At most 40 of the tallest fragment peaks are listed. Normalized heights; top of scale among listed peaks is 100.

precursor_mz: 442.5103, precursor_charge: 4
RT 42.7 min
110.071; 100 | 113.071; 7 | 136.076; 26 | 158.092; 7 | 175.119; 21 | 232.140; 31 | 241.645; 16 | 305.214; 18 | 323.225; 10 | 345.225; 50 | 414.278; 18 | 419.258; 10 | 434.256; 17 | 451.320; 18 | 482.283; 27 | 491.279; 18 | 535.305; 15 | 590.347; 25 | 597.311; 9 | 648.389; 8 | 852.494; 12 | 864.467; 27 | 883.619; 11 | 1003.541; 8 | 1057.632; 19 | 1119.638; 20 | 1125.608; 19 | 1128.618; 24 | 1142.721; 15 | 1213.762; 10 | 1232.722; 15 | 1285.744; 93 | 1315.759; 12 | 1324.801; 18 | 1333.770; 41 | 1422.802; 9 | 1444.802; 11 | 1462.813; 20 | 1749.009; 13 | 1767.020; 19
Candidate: [TMTpro]-ETLVRPGLDHLGR
P(correct): 99%
Close rivals: nothing close
Calculated monoisotopic mass: 1766.0124 Da | Error: -0.1 ppm | Backbone bonds with an ion: 10 of 12 | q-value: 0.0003 | Order not shown by the fragments: V4-R5, P6-G7
Ion assignments:
- y1, 175.12
- y2, 232.14
- y3, 345.23
- y4, 482.28
- y4^2, 241.65
- y5, 597.31
- y8, 864.47
- y10, 1119.64
- y11, 1232.72
- y12, 1333.77
- b1, 434.26
- b2, 535.31
- b3, 648.39
- b7, 1057.63
- b9, 1285.74
- b10, 1422.80
- y1-17, 158.09
- y9-17, 1003.54
- y12-18, 1315.76
- precursor, 1767.02
- immonium H, 110.07
- whole tag, 305.21

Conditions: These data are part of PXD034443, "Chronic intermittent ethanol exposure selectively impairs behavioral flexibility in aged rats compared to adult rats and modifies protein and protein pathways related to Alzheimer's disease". The specimen is from Rattus norvegicus. Recorded for this sample: material: hippocampus; time: aged (70 weeks old at start); tmt mix: ethanol gavage and water gavage rats; fraction: 2. Proteins were digested with trypsin. The data come from Q Exactive HF.